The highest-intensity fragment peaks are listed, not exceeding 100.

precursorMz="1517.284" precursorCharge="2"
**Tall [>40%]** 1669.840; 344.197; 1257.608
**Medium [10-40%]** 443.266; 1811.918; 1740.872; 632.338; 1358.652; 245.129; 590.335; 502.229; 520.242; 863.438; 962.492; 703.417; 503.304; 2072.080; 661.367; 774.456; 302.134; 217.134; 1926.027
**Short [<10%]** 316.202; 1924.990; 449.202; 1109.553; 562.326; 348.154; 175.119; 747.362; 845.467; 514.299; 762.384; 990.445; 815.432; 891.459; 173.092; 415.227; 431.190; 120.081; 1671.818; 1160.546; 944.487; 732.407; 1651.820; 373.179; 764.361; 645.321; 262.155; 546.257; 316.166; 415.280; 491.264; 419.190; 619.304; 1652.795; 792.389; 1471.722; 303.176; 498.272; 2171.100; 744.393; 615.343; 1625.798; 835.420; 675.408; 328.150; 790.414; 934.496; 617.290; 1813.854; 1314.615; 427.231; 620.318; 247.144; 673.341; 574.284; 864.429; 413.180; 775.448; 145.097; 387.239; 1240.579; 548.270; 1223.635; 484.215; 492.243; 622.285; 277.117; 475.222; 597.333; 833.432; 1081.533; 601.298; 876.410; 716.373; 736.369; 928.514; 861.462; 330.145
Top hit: TAEFAPFVVFIAAPTITPGLNEDESLQR
Confidence in the match: high
Modified residues: none
Molecular formula: C139H213N33O43
Intensity explained: 75%
Bond coverage: 22 of 27
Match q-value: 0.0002
Species: Homo sapiens
Observed mass: 3032.553 Da
Residues whose order the peaks leave open: T1-A2, P14-T15, G19-L20, E24-L26
Peak labels: 120.081 = imm F; 145.097 = a2; 173.092 = b2; 175.119 = y1; 217.134 = int PF-CO; 245.129 = int PF; 247.144 = int FV; 277.117 = int EF; 302.134 = b3; 303.176 = y2; 316.166 = int FAP; 330.145 = int AEF-H2O; 344.197 = int PFV; 348.154 = int AEF; 419.190 = int AEFA; 431.190 = b4-H2O; 443.266 = int PFVV; 449.202 = b4; 492.243 = a5; 502.229 = b5-H2O; 520.242 = b5; 590.335 = int PFVVF; 617.290 = b6; 632.338 = y5; 703.417 = int PFVVFI; 736.369 = a7; 747.362 = y6; 764.361 = b7; 835.420 = y15^2+; 863.438 = b8; 876.410 = y7; 934.496 = a9; 944.487 = b9-H2O; 962.492 = b9; 990.445 = y8; 1109.553 = b10; 1160.546 = y10; 1240.579 = y11-NH3; 1257.608 = y11; 1358.652 = y12; 1471.722 = y13; 1651.820 = y15-H2O; 1652.795 = y15-NH3; 1669.840 = y15; 1740.872 = y16; 1811.918 = y17; 1924.990 = y18; 2072.080 = y19; 2171.100 = y20

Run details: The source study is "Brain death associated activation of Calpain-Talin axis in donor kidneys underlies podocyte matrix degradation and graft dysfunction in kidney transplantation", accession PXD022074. The material is from Homo sapiens. Conditions of this sample: run type: fraction series; material: kidney cortex biopsy, pooled; fraction: gel slice 08. Proteolysis was carried out with trypsin. MS instrument: Q Exactive HF.